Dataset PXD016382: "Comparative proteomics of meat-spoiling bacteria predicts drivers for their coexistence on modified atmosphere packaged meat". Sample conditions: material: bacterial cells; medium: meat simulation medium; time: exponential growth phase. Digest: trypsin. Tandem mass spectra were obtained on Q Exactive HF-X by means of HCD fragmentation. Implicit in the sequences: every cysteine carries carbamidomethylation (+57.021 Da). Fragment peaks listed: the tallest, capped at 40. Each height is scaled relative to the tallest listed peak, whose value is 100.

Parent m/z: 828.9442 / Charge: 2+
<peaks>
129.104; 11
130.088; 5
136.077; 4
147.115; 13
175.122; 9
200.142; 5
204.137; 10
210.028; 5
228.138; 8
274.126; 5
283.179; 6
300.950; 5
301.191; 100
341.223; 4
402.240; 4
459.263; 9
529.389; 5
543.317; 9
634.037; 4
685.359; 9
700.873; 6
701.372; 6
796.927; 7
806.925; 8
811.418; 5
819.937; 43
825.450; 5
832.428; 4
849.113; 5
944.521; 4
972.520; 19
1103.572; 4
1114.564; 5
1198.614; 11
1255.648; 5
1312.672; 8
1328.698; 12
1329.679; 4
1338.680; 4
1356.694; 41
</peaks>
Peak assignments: y1-H2O (129.104); y1-NH3 (130.088); y1 (147.115); y2 (204.137); b2 (274.126); y3-H2O (283.179); y3 (301.191); y4 (402.240); y5 (459.263); b4 (543.317); y7 (685.359); precursor-H2O 2+ (819.937); b7 (825.450); y8 (832.428); a8 (944.521); b8 (972.520); y11 (1114.564); b10 (1198.614); b11 (1255.648); a12 (1328.698); b12-H2O (1338.680); b12 (1356.694)
Best hit: CLIRPANFPEGTPGK, secure
Error: +17.2 ppm; Matched intensity: 77%; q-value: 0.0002; From protein: 2'3' and 3'5' cyclic nucleotide monophosphates phosphodiesterase involved in biofilm formation (pdeB, A0A1D2KHD5); Residues: 84-98; Taxon: Brochothrix thermosphacta; Observed mass: 1655.874 Da